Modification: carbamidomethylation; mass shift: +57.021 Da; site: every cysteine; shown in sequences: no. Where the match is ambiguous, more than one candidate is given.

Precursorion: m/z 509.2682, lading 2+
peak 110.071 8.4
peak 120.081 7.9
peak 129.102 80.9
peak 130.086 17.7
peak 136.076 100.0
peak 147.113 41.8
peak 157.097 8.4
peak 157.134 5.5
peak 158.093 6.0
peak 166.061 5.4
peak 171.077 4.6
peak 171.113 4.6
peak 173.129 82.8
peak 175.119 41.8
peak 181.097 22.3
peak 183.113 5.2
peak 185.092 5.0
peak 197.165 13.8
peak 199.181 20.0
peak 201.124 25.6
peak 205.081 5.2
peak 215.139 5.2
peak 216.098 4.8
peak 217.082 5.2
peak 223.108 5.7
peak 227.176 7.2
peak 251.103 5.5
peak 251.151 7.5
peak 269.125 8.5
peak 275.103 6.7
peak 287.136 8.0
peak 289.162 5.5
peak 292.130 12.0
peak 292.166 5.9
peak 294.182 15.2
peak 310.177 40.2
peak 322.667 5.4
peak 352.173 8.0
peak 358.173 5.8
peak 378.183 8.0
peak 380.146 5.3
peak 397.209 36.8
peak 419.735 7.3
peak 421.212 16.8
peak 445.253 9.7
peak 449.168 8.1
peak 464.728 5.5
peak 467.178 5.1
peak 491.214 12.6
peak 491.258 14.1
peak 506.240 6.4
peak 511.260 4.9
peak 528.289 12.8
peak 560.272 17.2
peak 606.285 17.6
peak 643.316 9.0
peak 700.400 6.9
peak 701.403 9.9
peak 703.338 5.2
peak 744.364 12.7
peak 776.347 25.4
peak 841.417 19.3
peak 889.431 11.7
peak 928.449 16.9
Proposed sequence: KITDYSYK (65%); KISEYSYK (30%)
The fragments do not clearly separate these candidates.
Precursor neutral mass: 1016.522 Da
Peak annotations for the first candidate:
136.076  Imm-Y
129.102  y1-H2O+
147.113  y1+
310.177  y2+
397.209  y3+
776.347  y6+
130.086  y1-NH3+
560.272  y4+
889.431  y7+
292.166  y2-H2O+
380.146  int TDY
467.178  int TDYS

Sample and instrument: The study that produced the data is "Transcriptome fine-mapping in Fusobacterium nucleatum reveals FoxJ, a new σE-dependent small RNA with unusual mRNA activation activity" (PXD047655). The sample is from Fusobacterium nucleatum subsp. nucleatum ATCC 23726. Conditions of this sample: strain: ATCC 23726; material: cells; genome: NZ_CP028109.1. Digest: trypsin. The peptide ions were fragmented by HCD; the mass spectrometer was Orbitrap Fusion.